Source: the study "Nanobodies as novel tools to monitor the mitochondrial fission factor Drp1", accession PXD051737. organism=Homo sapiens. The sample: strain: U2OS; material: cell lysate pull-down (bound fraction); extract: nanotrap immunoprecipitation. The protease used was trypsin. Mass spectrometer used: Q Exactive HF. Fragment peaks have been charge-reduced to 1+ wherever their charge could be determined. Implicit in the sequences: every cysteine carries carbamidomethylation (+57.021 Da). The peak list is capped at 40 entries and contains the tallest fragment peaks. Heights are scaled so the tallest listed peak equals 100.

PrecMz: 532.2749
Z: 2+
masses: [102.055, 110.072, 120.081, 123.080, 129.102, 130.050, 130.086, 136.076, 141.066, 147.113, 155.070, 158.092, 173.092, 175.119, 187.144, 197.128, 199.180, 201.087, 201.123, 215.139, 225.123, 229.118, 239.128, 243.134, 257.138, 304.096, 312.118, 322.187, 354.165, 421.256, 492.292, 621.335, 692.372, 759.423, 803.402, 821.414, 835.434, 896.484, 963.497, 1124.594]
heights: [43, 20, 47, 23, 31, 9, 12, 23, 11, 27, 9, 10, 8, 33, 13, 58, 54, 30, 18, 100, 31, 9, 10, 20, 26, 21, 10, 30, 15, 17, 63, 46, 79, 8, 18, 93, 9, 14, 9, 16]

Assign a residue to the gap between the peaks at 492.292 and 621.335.
A residue mass of 129.043, that of glutamate (E), matches the observed gap of 129.043.

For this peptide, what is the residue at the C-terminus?
R, that is, arginine.

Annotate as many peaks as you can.
175.119 is y_1 +R, 322.187 is y_2 +F, 421.256 is y_3 +V, 492.292 is y_4 +A, 621.335 is y_5 +E, 692.372 is y_6 +A, 821.414 is y_7 +E, 243.134 is b_2 +EL, 158.092 is y_1-NH3, 803.402 is y_7-H2O, 225.123 is b_2-H2O, 354.165 is b_3-H2O, 102.055 is a_1, 215.139 is a_2, 173.092 is EA-CO internal, 201.087 is EA internal, 120.081 is F immonium

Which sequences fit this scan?
ELEAEAVFR
Posterior probability: 0.99
Other contenders: none in contention